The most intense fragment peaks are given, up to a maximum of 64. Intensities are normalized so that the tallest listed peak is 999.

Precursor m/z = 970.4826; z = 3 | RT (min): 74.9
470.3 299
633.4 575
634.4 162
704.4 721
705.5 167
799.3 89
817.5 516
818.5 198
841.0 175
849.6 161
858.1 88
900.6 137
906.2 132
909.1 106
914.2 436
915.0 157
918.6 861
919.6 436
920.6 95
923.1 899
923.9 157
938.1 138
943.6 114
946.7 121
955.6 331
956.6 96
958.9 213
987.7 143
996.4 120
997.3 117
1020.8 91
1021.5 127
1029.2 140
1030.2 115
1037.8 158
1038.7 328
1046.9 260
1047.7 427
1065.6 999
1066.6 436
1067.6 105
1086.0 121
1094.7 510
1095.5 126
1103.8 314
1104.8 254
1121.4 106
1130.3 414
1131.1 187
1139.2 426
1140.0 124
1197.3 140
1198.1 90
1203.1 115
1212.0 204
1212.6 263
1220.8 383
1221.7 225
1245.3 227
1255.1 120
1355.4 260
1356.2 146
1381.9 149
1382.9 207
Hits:
1) VTDSNWLAIHDESDNFFTIAYPILK (99%)
Elemental formula: C135H197N31O41
Calculated mass: 2908.4283 Da
Mass error: -0.8 ppm
Intensity explained: 60%
Backbone bonds with an ion: 11 of 24
Measured neutral mass: 2908.426 Da
Explained peaks: 470.3 [y4], 633.4 [y5], 634.4 [y5 isotope], 704.4 [y6], 705.5 [y6 isotope], 799.3 [b7-NH3], 817.5 [y7], 818.5 [y7 isotope], 849.6 [b15^2], 900.6 [y8-H2O], 918.6 [y8], 919.6 [y8 isotope], 923.1 [b16^2], 955.6 [y16^2], 996.4 [b17^2], 1047.7 [y18^2], 1065.6 [y9], 1066.6 [y9 isotope], 1094.7 [b19-H2O^2], 1103.8 [b19^2 or y19^2], 1139.2 [b20^2], 1197.3 [y20^2], 1212.6 [y10], 1220.8 [b21^2], 1355.4 [y23^2]

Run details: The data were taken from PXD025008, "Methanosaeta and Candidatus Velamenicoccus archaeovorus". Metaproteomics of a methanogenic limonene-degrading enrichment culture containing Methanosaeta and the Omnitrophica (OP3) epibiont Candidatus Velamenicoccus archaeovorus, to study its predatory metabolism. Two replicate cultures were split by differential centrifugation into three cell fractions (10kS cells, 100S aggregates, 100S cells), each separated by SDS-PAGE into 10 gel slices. Recorded for this sample: run type: fraction series; organism: Methanosaeta and Candidatus Velamenicoccus archaeovorus (enrichment culture); material: cells; medium: methanogenic medium with limonene as carbon source; extract: 10 000 S pellet (10kS cells); fraction: gel slice 02. Proteins were digested with trypsin. MS instrument: LTQ Orbitrap Velos | fragmentation: CID. Fragment tolerance: 0.5 m/z.